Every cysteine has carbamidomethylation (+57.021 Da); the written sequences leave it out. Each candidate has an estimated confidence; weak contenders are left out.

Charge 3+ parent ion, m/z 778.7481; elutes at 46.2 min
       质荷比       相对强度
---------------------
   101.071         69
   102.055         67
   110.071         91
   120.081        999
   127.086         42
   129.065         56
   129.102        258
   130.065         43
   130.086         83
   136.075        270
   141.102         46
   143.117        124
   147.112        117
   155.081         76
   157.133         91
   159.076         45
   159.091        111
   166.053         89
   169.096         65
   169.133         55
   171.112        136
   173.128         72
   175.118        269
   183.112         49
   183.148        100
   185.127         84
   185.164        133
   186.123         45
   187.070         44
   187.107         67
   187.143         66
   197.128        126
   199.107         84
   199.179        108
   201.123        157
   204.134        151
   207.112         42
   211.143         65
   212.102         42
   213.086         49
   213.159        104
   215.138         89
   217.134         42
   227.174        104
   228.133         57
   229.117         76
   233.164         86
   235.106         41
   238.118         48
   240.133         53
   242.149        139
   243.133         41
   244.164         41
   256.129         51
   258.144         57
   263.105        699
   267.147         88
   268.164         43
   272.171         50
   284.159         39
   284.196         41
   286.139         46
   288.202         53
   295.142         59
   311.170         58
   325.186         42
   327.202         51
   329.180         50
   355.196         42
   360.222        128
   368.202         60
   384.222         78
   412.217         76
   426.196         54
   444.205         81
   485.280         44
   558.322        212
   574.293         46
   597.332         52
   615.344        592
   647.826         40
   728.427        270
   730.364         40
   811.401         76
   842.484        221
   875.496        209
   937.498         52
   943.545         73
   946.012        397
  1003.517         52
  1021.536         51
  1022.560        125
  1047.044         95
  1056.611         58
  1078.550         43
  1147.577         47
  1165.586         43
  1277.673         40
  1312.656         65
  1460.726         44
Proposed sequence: AGLSDPNRPLGSFFFLGPTGVGK
Match probability: 0.50
Alternative assignments: AGLSDPNRPIGSFFFLGPTGVGK - 0.50
Observed mass: 2333.222 Da
Peaks accounted for for the leading candidate:
* 101.071 = a2
* 120.081 = Imm-F
* 127.086 = internal GP-CO
* 129.065 = b2
* 129.102 = y1-H2O
* 130.086 = y1-NH3
* 143.117 = internal GL-CO
* 147.112 = y1
* 155.081 = internal GP
* 159.076 = internal TG
* 171.112 = internal GL
* 173.128 = internal LS-CO
* 183.112 = internal LS-H2O
* 183.148 = internal PL-CO
* 186.123 = y2-H2O
* 187.107 = y2-NH3
* 199.107 = internal PT
* 201.123 = internal LS
* 204.134 = y2
* 207.112 = internal SF-CO
* 211.143 = internal PL
* 212.102 = internal PN
* 213.086 = internal DP
* 235.106 = internal SF
* 238.118 = internal GPT-H2O
* 240.133 = internal GLS-H2O
* 242.149 = b3
* 256.129 = internal GPT
* 258.144 = internal GLS
* 267.147 = internal FF-CO
* 268.164 = internal PLG
* 295.142 = internal FF
* 311.170 = b4-H2O
* 329.180 = b4
* 355.196 = internal PLGS
* 360.222 = y4
* 368.202 = internal PNR
* 412.217 = internal PTGVG
* 426.196 = b5-H2O
* 444.205 = b5
* 558.322 = y6
* 574.293 = b12-H2O++
* 597.332 = y7-H2O
* 615.344 = y7
* 647.826 = b13-H2O++
* 728.427 = y8
* 730.364 = b14++
* 811.401 = b8
* 875.496 = y9
* 937.498 = y18-NH3++
* 946.012 = y18++
* 1003.517 = y19++
* 1021.536 = b10
* 1022.560 = y10
* 1047.044 = y20++
* 1078.550 = b11
* 1147.577 = b12-H2O
* 1165.586 = b12
* 1312.656 = b13

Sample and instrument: The digest was prepared with trypsin.